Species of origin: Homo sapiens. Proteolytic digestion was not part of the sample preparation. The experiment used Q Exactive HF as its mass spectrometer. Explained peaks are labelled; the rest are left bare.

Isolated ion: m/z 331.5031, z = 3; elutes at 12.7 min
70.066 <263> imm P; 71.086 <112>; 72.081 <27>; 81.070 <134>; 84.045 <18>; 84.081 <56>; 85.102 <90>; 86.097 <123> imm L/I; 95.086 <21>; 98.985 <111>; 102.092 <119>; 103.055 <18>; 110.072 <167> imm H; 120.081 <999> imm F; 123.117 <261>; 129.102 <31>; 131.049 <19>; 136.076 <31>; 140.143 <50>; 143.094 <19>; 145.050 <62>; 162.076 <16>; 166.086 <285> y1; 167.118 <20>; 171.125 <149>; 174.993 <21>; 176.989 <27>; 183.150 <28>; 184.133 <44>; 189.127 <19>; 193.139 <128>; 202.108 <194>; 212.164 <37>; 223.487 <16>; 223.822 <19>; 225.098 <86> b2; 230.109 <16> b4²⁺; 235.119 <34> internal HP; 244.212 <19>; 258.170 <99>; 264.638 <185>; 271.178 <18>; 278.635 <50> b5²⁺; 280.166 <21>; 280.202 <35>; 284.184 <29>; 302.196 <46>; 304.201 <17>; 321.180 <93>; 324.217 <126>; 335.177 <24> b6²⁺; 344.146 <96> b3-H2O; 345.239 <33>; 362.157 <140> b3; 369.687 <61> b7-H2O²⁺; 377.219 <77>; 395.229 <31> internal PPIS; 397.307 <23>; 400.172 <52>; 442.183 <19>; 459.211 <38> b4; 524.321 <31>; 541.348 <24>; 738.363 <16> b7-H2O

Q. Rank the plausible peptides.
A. SHHPPISAF (secure, 99%)

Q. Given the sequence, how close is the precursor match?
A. Error -0.1 ppm vs. calculated m/z 331.5031.